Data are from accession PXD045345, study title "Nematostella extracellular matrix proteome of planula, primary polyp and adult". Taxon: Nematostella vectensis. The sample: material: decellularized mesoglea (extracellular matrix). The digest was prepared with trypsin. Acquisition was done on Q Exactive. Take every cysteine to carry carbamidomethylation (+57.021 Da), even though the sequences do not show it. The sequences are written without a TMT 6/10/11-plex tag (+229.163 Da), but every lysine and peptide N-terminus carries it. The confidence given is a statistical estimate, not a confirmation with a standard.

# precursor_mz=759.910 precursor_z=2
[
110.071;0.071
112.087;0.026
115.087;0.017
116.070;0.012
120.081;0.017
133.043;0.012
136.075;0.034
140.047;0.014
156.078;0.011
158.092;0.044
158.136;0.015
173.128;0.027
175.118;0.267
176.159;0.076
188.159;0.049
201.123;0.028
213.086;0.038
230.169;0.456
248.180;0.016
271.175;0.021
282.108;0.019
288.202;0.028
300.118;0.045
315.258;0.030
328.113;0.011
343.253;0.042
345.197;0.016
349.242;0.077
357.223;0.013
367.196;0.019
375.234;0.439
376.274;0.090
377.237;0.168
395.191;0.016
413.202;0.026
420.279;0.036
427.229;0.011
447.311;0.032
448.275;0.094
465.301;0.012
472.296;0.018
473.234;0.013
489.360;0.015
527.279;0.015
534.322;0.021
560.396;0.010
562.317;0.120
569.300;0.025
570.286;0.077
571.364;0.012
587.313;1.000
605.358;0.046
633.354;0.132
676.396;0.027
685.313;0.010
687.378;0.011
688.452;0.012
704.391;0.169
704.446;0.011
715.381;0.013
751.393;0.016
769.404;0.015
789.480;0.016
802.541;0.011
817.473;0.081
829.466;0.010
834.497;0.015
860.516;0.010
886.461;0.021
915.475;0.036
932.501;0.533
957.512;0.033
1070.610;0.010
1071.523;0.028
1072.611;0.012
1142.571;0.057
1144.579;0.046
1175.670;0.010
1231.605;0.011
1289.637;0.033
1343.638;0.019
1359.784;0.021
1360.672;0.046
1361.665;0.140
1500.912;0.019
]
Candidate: FANAALDPDSLR
Match confidence: high, 99%
Close rivals: none close
Calculated mass: 1517.8041 Da | Share of listed intensity explained: 79% | From protein: HEPN domain-containing protein (NEMVEDRAFT_v1g199235, A7RMC3) | Taxon: Nematostella vectensis | Neutral mass: 1517.805 Da
Peak labels:
175.12,y1
288.20,y2
375.23,y3
587.31,y5
886.46,y8
1142.57,y11
377.24,b1
448.28,b2
562.32,b3
633.35,b4
704.39,b5
817.47,b6
932.50,b7
1144.58,b9
1231.61,b10
158.09,y1-NH3
271.18,y2-NH3
357.22,y3-H2O
473.23,y4-NH3
569.30,y5-H2O
570.29,y5-NH3
685.31,y6-NH3
915.48,b7-NH3
349.24,a1
420.28,a2
534.32,a3
605.36,a4
676.40,a5
789.48,a6
751.39,precursor-NH3++
173.13,internal-SL-CO
201.12,internal-SL
213.09,internal-DP
282.11,internal-PDS-H2O
300.12,internal-PDS
328.11,internal-DPD
413.20,internal-PDSL
112.09,imm(R-NH3)
120.08,imm(F)
230.17,tag ion